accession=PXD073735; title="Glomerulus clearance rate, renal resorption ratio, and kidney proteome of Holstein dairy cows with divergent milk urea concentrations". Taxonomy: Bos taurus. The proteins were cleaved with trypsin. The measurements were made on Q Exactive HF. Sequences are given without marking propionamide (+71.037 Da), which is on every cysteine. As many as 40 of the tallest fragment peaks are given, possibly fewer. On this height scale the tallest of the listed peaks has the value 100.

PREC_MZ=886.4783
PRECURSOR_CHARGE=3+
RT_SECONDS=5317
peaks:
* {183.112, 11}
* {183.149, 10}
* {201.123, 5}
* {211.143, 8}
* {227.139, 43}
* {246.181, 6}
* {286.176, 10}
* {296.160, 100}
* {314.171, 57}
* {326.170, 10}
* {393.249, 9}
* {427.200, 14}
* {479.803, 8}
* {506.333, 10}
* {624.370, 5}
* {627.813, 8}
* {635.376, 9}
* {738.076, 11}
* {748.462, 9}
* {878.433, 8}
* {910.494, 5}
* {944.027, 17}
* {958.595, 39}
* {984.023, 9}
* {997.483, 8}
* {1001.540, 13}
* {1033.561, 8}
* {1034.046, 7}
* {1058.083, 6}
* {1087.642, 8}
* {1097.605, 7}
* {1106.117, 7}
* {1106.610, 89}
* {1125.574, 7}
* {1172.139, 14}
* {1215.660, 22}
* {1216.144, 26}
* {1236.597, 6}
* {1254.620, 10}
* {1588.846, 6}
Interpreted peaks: y2 +VK 246.181, y3 +F 393.249, y4 +L 506.333, y5 +E 635.376, y6 +I 748.462, y8 +PI 958.595, y8²⁺ 479.803, y9 +E 1087.642, y13 1588.846, y16²⁺ +GLK 944.027, y19²⁺ +PLN 1106.117, y19-NH3²⁺ 1097.605
First choice: (fo)-ALSM(ox)PLNGLKEEDKEPIIELFVK [doubtful]
Measured neutral mass: 2656.413 Da